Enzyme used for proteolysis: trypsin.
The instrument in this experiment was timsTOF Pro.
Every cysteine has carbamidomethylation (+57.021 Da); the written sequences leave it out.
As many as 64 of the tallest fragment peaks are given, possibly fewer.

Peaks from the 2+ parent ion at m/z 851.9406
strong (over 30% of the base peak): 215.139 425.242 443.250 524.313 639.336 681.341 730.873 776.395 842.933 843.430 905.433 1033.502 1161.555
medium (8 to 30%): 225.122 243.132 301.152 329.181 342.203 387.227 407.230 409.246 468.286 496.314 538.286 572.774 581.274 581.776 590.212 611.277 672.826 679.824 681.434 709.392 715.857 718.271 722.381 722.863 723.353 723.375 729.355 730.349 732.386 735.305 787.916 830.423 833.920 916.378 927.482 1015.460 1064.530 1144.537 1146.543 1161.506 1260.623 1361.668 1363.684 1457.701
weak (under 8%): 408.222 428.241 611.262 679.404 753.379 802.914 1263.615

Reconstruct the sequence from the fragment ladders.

Converting the precursor at m/z 851.9406 (2+) to neutral mass gives 1701.867 Da.

Take water plus a proton (19.018) as the start and read the y series from the C-terminus:
y 409.246: +390.228 = a gap, left open
y 538.286: +129.040 = E
y 639.336: +101.050 = T
y 776.395: +137.059 = H
y 905.433: +129.038 = E
y 1033.502: +128.069 = Q
y 1161.555: +128.053 = Q
y 1260.623: +99.068 = V
y 1361.668: +101.045 = T
End of the y ladder to MH+: 341.21 = a gap, left open

b series, N-terminal residue first, counted from a proton (1.007):
b2 243.132: +242.125 = a gap that could be E + L/I, or K + N
b3 342.203: +99.071 = V
b4 443.250: +101.047 = T
b 927.482: +484.232 = a gap, left open
b 1064.530: +137.048 = H
b 1457.701: +393.171 = a gap, left open
Step from the final b ion to the whole peptide (MH+ - H2O): 227.16 = a gap that could be K + V

Given the precursor mass, the b ion at 1457.701 and the y ion at 409.246 break bonds that are 163.07 apart: Y

Combined: <242.125>VTVQQEHTEY<227.16>. These steps give only the mass of each gap.

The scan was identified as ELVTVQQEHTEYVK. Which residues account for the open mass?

242.125: EL, 242.127 by calculation
227.16: VK, 227.163 by calculation
The peptide's calculated mass is 1701.857 Da.

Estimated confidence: 0.99
Marked peaks: a2 at 215.14 | b2-H2O at 225.12 | b2 at 243.13 | int. TVQ at 329.18 | b3 at 342.20 | y3 at 409.25 | b4-H2O at 425.24 | b4 at 443.25 | b5-H2O at 524.31 | y4 at 538.29 | y9-NH3++ at 572.77 | y9++ at 581.27 | y9++ isotope at 581.78 | y5 at 639.34 | y11-NH3++ at 672.83 | y11++ at 681.34 | b12++ at 729.36 | y12++ at 730.87 | y6 at 776.40 | prec-H2O++ at 842.93 | prec-NH3++ at 843.43 | y7 at 905.43 | b8 at 927.48 | y8 at 1033.50 | b9 at 1064.53 | y9-NH3 at 1144.54 | y9 at 1161.56 | y10 at 1260.62 | y11 at 1361.67 | b12 at 1457.70